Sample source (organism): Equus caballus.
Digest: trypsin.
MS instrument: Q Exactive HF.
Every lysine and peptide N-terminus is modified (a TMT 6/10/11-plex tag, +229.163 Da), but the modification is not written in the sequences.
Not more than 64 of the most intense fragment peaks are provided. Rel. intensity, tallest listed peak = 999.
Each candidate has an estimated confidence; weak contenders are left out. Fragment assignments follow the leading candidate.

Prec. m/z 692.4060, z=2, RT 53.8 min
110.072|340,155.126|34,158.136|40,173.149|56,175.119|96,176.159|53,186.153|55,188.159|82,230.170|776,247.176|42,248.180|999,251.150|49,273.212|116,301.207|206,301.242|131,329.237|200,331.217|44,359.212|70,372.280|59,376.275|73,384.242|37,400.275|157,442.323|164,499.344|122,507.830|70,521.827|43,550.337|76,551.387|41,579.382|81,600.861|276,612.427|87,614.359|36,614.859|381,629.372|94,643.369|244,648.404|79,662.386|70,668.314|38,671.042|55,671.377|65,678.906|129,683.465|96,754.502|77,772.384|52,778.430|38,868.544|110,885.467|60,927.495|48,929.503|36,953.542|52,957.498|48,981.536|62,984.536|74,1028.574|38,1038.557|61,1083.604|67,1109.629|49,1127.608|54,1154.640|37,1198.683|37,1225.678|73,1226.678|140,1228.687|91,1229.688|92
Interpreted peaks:
tag ion: 230.170
immonium H: 110.072
b1: 301.207
b2: 400.275
b3: 499.344
a1: 273.212
b7: 868.544
b5: 683.465
y1: 175.119
b4: 612.427
b6: 754.502
y9: 984.536
y10: 1083.604
y8: 885.467
a2: 372.280
y7: 772.384
Candidate: AVVLAANHFGR (confident)
Calculated monoisotopic mass: 1382.7986 Da
Precursor error: -0.8 ppm
Cleavages seen: 8 of 10
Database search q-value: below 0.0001
From protein: NAD(P) transhydrogenase, mitochondrial (NNT, A0A3Q2HMT7)
Location: 205-215
Neutral mass: 1382.797 Da
Stretches of unproven order: H8-G10